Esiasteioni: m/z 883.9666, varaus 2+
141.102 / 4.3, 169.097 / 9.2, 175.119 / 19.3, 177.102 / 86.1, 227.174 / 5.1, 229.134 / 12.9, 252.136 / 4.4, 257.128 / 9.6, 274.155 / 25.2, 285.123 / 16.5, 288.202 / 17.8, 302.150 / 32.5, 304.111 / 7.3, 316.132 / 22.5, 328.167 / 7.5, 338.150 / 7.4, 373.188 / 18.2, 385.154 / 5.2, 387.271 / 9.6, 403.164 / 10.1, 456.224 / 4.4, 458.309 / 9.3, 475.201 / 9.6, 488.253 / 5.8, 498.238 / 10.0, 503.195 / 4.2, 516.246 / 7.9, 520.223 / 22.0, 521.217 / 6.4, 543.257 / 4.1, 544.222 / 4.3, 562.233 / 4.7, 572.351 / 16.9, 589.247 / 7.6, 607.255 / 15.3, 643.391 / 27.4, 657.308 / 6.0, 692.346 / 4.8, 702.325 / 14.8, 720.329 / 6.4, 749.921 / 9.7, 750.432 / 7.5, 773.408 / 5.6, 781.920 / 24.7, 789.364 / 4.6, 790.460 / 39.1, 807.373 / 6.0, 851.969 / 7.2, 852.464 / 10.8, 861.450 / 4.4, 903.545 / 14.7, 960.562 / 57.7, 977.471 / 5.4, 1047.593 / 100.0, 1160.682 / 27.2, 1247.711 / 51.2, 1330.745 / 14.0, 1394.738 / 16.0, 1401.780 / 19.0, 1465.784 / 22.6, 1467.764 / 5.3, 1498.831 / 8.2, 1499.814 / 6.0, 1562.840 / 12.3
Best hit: [Carbamidomethyl]-FPAM[Oxidation]SLSGLFANAVLR - low, 60% / none of these - low, 40%
Neutral mass: 1765.919 Da
Peak assignments: 141.102 -> internal PA-CO, 169.097 -> internal PA, 175.119 -> y1, 177.102 -> a1, 274.155 -> a2, 288.202 -> y2, 302.150 -> b2, 316.132 -> internal PAM[Oxidation], 373.188 -> b3, 387.271 -> y3, 403.164 -> internal PAM[Oxidation]S, 456.224 -> b4-CH4SO, 458.309 -> y4, 516.246 -> internal PAM[Oxidation]SL, 520.223 -> b4, 543.257 -> b5-CH4SO, 572.351 -> y5, 589.247 -> b5-H2O, 607.255 -> b5, 643.391 -> y6, 702.325 -> b6-H2O, 749.921 -> y15-CH4SO++, 773.408 -> y15-NH3++, 781.920 -> y15++, 789.364 -> b7-H2O, 790.460 -> y7, 807.373 -> b7, 851.969 -> parent-CH4SO++, 852.464 -> parent-CH4SO++ M+1, 903.545 -> y8, 960.562 -> y9, 977.471 -> b9, 1047.593 -> y10, 1160.682 -> y11, 1247.711 -> y12, 1330.745 -> y13-CH4SO, 1394.738 -> y13, 1401.780 -> y14-CH4SO, 1465.784 -> y14, 1498.831 -> y15-CH4SO, 1562.840 -> y15

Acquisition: The sample originates from Bos taurus. Sample conditions: material: anterior pituitary; treatment: high plane of nutrition; time: 21 weeks of age. Protein cleavage by trypsin. The mass spectrometer used was Q Exactive HF, with HCD as the fragmentation method.